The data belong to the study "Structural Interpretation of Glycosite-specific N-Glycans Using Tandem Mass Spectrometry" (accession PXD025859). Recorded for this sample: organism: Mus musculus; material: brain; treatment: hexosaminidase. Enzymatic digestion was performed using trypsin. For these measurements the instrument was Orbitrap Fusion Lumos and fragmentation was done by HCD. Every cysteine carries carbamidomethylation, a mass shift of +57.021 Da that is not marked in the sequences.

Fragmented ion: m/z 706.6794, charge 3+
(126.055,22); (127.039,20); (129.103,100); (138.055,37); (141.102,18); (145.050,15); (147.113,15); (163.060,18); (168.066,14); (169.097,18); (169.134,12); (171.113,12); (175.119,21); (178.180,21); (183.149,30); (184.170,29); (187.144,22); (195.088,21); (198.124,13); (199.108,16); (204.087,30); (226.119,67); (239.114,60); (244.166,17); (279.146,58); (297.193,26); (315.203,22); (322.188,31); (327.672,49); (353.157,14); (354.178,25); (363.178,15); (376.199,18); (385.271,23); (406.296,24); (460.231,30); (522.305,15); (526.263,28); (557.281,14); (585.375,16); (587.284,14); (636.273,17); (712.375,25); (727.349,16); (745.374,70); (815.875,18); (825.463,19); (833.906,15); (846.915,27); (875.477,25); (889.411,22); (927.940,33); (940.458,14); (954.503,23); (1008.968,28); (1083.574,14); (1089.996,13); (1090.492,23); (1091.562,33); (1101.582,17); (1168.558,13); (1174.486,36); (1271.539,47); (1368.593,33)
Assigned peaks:
mz,ion
175.12,y1
712.38,y6
825.46,y7
954.50,y8
1091.56,y9
833.91,y15 2+
940.46,y17 2+
239.11,b2
353.16,b3
745.37,y14-NH3 2+
Proposed sequence: THNVCASASVHEIHESALR 99%
Chemical formula: C87H140N30O30S
Monoisotopic mass: 2117.0072 Da
Precursor error: +4.3 ppm
Intensity explained: 18%
Cleavages seen: 8 of 18
Protein match: Centriole, cilia and spindle-associated protein (Ccsap, Q8QZT2)
Residues: 183-201
Species: Mus musculus
Neutral mass: 2117.016 Da